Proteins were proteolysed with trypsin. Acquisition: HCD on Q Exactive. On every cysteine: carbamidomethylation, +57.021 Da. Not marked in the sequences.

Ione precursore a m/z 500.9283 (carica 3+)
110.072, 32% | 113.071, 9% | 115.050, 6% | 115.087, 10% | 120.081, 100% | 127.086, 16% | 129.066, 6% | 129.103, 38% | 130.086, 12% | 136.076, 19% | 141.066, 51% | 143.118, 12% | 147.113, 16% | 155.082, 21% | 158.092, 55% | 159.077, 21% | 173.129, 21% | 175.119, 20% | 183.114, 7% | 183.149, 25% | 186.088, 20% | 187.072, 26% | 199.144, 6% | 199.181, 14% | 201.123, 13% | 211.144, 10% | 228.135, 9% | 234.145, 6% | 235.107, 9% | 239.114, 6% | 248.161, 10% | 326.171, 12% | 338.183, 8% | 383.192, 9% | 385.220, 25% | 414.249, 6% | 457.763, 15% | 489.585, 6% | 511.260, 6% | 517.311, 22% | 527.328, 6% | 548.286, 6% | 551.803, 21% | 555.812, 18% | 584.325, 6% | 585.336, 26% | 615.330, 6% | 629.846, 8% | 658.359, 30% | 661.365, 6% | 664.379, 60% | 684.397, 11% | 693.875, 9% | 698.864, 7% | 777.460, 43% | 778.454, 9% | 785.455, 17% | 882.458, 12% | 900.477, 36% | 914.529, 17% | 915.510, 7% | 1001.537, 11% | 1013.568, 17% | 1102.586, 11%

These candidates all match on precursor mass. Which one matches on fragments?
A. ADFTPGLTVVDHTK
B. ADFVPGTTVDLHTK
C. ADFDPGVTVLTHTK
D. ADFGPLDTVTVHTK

D, that is, ADFGPLDTVTVHTK.

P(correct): 0.99
Fragment ions:
mz,ion
147.113,y1
248.161,y2
385.220,y3
585.336,y5
785.455,y7
900.477,y8
1013.568,y9
555.812,y10(2+)
584.325,y11(2+)
187.072,b2
129.103,y1-H2O
130.086,y1-NH3
159.077,a2
326.171,PLD internal
338.183,TVH internal
383.192,GPLD internal
110.072,immonium H
120.081,immonium F